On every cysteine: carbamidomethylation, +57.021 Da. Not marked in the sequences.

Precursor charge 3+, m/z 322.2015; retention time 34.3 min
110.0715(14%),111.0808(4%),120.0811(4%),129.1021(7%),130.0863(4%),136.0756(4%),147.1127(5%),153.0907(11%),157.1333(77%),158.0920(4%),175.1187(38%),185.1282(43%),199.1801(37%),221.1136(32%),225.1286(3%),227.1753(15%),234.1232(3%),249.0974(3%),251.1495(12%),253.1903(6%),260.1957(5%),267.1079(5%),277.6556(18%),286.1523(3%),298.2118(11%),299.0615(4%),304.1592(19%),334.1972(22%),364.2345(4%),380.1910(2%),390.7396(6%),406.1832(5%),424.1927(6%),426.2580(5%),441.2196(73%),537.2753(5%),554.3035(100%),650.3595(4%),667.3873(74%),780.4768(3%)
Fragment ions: 175.1187 y1+ +R; 304.1592 y2+ +Q(deam); 441.2196 y3+ +H; 221.1136 y3++; 554.3035 y4+ +L; 277.6556 y4++; 667.3873 y5+ +L; 334.1972 y5++; 780.4768 y6+ +L; 390.7396 y6++; 426.2580 y7++ +A; 185.1282 b2+ +IA; 298.2118 b3+ +L; 158.0920 y1-NH3+; 286.1523 y2-H2O+; 424.1927 y3-NH3+; 537.2753 y4-NH3+; 650.3595 y5-NH3+; 157.1333 a2+; 199.1801 int LL-CO; 227.1753 int LL; 251.1495 int LH; 267.1079 int HQ(deam); 364.2345 int LLH; 380.1910 int LHQ(deam); 110.0715 imm H
Sequences that fit:
#1 IALLLHQ(deam)R: 99%
Modified residues: deamidation on Q7
Molecular formula: C44H77N13O11
Calculated mass: 963.5866 Da
Mass error: -4.0 ppm
Intensity explained: 90%
Bond coverage: 7 of 7
Observed mass: 963.583 Da
Residues the ladder does not order: none

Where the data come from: Species: Homo sapiens. The proteins had been digested by trypsin. Fragmented using HCD.